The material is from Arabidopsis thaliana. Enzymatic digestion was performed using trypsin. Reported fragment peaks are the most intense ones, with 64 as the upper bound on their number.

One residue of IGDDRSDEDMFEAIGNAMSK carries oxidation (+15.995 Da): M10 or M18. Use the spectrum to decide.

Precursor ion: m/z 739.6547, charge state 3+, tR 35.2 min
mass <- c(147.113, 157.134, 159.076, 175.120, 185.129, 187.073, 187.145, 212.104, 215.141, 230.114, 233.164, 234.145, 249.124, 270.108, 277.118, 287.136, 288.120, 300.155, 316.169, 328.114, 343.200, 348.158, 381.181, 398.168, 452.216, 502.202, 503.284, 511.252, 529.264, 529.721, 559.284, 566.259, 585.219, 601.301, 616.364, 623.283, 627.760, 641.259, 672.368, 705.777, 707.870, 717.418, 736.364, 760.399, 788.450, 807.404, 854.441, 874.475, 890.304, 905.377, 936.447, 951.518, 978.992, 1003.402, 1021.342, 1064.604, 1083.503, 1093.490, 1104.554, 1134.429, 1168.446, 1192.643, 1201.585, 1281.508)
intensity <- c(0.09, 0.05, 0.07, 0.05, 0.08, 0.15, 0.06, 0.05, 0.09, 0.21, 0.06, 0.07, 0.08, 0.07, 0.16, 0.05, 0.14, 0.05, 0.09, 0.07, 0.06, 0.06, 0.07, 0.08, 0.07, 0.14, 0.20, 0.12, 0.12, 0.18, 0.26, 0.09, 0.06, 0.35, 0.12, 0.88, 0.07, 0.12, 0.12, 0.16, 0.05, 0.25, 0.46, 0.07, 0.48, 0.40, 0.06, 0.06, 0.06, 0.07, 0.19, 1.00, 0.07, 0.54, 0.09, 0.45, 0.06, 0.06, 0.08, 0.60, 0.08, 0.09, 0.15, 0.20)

The assignment to M18 agrees with y6 at 623.283, y7 at 736.364 and b10 at 1134.429, while the assignment to M10 does not. The residue carrying it is M18: IGDDRSDEDMFEAIGNAM(ox)SK.

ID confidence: firm
Fragment matches:
ion	m/z
y1	147.113
y2	234.145
int(FEA)	348.158
y3	381.181
y4	452.216
b9²⁺	502.202
y6-CH4SO	559.284
y5	566.259
y6	623.283
b11²⁺	641.259
y7-CH4SO	672.368
b12²⁺	705.777
y7	736.364
y8	807.404
y9	936.447
b9	1003.402
y10	1083.503
b10	1134.429
b11	1281.508